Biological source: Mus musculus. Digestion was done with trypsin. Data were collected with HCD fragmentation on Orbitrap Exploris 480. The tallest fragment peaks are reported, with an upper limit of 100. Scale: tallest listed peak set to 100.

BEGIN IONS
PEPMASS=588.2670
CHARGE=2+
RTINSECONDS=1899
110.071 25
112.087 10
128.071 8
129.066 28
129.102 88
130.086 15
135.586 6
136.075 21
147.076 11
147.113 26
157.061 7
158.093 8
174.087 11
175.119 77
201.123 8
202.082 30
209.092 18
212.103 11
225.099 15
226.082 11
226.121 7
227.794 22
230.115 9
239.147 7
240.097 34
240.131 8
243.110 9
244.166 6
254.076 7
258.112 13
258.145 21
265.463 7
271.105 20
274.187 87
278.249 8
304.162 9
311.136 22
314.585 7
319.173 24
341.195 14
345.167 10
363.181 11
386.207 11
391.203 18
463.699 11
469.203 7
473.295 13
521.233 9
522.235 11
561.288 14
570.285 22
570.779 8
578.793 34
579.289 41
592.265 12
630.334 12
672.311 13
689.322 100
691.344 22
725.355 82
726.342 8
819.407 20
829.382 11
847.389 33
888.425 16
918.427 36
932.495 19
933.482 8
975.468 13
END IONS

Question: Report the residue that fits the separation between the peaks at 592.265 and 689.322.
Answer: Measured gap 97.057 versus residue mass 97.053: a match to proline (P).

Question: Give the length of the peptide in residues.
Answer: 12 amino acid residues.

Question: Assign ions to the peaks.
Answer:
- 175.119: y1
- 319.173: y3
- 521.233: y5
- 592.265: y6
- 689.322: y7
- 345.167: y7 2+
- 847.389: y9
- 918.427: y10
- 258.112: b2
- 158.093: y1-NH3
- 829.382: y9-H2O
- 240.097: b2-H2O
- 311.136: b3-H2O
- 469.203: b5-H2O
- 230.115: a2
- 112.087: imm(R-NH3)

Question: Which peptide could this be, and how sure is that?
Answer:
  EQAGTPASDGSR | very strong